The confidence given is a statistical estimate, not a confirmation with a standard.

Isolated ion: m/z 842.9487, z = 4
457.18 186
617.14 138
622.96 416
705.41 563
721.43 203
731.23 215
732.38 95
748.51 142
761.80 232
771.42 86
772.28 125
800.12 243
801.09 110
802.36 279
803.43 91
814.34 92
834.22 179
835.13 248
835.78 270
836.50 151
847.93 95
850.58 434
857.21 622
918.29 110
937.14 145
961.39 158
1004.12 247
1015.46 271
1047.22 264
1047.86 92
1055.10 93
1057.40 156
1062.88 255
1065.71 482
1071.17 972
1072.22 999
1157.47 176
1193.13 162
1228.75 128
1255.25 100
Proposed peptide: [TMT6plex]-ENSGPGAAAAAESK[TMT6plex]PAAGESK[TMT6plex]PTGGQQGR, probability 99%
PTMs: a TMT 6/10/11-plex tag on the N-terminus, a TMT 6/10/11-plex tag on K14 and a TMT 6/10/11-plex tag on K21
Molecular formula: C132[13C]12H237N40[15N]3O49
Calculated monoisotopic mass: 3367.7689 Da
Matched intensity: 37%
Bond coverage: 10 of 28
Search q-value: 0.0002
Annotated peaks:
  622.96 y10++
  835.78 y15++
  705.41 y17+++
  772.28 y19+++
  1193.13 y20++
  1228.75 y21++
  918.29 y25+++
  617.14 b4
  771.42 b6
  850.58 b14++
  857.21 b21+++
  1065.71 b28+++
  1157.47 y9 or y19++

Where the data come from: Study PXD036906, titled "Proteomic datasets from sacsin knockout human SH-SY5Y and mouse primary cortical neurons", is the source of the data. The sample derives from Mus musculus. The proteins had been digested by trypsin. Fragmentation mode: CID. Fragment masses are of low resolution, good to about 0.5 m/z.